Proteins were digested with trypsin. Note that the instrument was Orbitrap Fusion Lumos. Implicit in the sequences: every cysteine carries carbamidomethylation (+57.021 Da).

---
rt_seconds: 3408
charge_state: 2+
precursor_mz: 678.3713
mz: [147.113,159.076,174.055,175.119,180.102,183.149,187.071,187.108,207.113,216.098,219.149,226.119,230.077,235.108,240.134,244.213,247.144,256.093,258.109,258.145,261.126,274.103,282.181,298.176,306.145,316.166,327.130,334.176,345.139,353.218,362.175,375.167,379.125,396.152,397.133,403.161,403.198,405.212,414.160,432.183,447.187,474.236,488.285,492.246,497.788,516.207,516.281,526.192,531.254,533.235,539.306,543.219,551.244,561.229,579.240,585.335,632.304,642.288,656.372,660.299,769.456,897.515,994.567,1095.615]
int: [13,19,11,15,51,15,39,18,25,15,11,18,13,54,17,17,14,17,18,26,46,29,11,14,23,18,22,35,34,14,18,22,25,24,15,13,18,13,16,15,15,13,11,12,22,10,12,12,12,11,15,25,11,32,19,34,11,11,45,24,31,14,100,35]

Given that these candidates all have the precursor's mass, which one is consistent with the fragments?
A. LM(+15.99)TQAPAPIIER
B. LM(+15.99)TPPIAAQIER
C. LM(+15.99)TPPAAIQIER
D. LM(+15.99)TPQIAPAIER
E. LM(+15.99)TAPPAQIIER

Pick D, LM(+15.99)TPQIAPAIER.

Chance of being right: 0.99
Interpreted peaks: y1 = 175.12 | y4 = 488.29 | y5 = 585.34 | y6 = 656.37 | y7 = 769.46 | y8 = 897.52 | y9 = 994.57 | y9(2+) = 497.79 | y10 = 1095.62 | b2 = 261.13 | b3 = 362.18 | y10-H2O(2+) = 539.31 | b3-CH4SO = 298.18 | a3 = 334.18 | int(APA) = 240.13 | int(IAP) = 282.18 | int(IAPA) = 353.22